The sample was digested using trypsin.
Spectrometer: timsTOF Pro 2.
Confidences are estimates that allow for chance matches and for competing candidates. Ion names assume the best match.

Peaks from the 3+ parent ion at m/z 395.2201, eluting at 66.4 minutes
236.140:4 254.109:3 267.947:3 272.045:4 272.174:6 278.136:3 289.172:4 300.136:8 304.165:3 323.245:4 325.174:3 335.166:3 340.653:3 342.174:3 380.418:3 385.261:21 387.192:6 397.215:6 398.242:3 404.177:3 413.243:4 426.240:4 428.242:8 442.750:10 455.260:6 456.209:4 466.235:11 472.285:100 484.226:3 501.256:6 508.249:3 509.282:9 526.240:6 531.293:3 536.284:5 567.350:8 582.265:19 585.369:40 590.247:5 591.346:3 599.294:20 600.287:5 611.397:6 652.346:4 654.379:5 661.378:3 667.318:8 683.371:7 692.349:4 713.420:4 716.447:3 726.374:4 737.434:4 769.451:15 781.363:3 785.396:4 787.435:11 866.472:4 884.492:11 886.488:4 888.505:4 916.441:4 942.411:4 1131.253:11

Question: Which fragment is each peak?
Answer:
- 272.174: y2
- 385.261: y3
- 472.285: y4
- 585.369: y5
- 787.435: y6
- 884.492: y7
- 442.750: y7(2+)
- 397.215: b4
- 599.294: b5
- 455.260: y4-NH3
- 567.350: y5-H2O
- 866.472: y7-H2O
- 582.265: b5-NH3

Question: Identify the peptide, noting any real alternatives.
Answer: GNKPW(+15.99)ISLPR
ID confidence: 90%
Alternative assignments: -

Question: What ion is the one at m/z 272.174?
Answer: The ion y2 gives the peak at m/z 272.174; it corresponds to the last 2 residues (PR), charge 1+.

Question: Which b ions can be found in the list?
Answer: b4 and b5.